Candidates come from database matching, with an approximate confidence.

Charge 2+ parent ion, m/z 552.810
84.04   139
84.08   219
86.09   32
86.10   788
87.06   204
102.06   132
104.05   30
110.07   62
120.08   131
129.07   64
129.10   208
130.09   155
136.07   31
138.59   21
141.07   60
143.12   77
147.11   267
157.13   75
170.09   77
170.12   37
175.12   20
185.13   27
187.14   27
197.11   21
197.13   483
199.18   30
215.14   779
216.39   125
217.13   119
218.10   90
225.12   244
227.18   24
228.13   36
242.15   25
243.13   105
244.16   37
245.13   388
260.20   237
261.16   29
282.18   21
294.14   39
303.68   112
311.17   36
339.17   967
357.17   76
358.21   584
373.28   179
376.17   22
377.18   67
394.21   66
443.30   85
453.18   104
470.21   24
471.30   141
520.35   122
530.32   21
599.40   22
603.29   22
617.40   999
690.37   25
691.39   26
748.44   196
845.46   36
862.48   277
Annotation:
m/z 84.04: immonium E-H2O
m/z 84.08: immonium K-NH3
m/z 86.10: immonium L/I
m/z 87.06: immonium N
m/z 102.06: a1
m/z 104.05: immonium M
m/z 120.08: immonium F
m/z 129.10: y1-H2O
m/z 130.09: y1-NH3
m/z 147.11: y1
m/z 199.18: internal-LL-CO
m/z 215.14: a2
m/z 217.13: internal-PF-CO
m/z 225.12: b2-H2O
m/z 227.18: internal-LL
m/z 228.13: internal-LN
m/z 243.13: b2
m/z 245.13: internal-PF
m/z 260.20: y2
m/z 261.16: internal-FL
m/z 339.17: b3-H2O
m/z 357.17: b3
m/z 358.21: internal-PFL
m/z 373.28: y3
m/z 376.17: internal-MPF
m/z 470.21: b4-H2O
m/z 471.30: internal-PFLL
m/z 520.35: y4
m/z 617.40: y5
m/z 748.44: y6
m/z 845.46: y7-NH3
m/z 862.48: y7
Best hit: ELNMPFLLK (firm, 99%)
Mods: none; Formula: C52H85N11O13S; Calculated monoisotopic mass: 1103.6049 Da; Bonds covered: 7 of 8; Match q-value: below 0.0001; Protein: SDR family oxidoreductase (IGS65_001305, A0AAX1K2Z7); Observed mass: 1103.605 Da; Stretches of unproven order: E1-L2

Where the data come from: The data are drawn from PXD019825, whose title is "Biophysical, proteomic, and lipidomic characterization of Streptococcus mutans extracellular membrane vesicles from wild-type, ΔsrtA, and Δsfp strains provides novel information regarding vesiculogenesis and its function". Species: Streptococcus mutans serotype C. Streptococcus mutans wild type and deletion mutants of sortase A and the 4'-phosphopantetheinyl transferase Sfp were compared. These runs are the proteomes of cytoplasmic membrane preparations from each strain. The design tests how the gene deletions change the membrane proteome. Recorded for this sample: material: cytoplasmic membrane; medium: Terleckyj defined medium; genotype: wild type. Cleaved with trypsin. The data come from Q Exactive HF.